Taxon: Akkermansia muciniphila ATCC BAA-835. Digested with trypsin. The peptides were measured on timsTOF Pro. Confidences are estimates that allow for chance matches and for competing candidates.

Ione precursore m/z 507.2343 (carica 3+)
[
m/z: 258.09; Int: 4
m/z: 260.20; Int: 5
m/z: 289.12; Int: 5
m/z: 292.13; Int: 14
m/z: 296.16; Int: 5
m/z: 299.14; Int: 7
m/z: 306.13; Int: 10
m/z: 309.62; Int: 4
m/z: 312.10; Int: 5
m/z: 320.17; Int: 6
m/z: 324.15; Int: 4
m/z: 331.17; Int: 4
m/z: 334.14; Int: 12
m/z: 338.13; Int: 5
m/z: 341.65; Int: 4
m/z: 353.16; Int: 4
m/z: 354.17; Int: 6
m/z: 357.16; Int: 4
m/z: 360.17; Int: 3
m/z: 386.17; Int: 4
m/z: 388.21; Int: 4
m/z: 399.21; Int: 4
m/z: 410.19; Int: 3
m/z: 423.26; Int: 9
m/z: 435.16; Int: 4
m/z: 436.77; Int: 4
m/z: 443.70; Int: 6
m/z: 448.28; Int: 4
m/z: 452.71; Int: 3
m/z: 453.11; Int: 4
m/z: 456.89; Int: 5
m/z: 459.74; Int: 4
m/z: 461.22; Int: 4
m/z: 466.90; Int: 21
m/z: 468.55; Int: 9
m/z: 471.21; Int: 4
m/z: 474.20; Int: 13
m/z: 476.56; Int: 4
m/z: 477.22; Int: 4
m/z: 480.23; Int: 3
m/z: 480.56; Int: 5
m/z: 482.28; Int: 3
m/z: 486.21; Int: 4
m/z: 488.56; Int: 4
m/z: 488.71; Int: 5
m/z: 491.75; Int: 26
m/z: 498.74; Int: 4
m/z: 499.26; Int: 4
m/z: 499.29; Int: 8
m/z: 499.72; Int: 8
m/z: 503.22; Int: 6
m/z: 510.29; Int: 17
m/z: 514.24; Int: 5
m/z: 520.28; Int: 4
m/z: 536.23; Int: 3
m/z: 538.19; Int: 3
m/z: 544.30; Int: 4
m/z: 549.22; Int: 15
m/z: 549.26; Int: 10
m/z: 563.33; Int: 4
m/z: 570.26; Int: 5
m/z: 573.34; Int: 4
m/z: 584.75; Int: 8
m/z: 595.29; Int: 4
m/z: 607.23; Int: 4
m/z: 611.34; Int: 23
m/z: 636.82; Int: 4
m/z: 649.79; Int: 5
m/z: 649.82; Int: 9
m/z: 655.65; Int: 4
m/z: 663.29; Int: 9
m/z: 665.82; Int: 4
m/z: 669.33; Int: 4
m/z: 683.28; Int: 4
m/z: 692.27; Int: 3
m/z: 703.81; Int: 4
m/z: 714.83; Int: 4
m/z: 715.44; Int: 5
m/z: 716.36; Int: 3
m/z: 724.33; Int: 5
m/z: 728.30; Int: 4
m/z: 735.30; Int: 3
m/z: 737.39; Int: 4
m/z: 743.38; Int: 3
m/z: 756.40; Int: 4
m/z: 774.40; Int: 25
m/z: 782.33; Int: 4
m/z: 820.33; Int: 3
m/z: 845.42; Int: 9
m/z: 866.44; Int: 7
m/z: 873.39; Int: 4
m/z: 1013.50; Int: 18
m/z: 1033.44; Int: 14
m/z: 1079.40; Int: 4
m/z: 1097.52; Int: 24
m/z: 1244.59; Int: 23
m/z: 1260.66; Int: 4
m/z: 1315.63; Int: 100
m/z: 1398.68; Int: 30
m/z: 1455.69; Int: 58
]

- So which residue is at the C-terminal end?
  Lysine, symbol K.

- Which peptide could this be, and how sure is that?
  GM[+15.9949]AFDHAYTSYLK [0.99]

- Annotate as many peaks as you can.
  b3-H2O	258.09
y2	260.20
int AFD	334.14
b6^2+	338.13
y3	423.26
b5-CH4SO	474.20
y8^2+	491.75
y4	510.29
b5	538.19
b10^2+	549.22
y9^2+	549.26
y5	611.34
y6-H2O	756.40
y6	774.40
b10-CH4SO	1033.44
y9	1097.52
y10	1244.59
y11	1315.63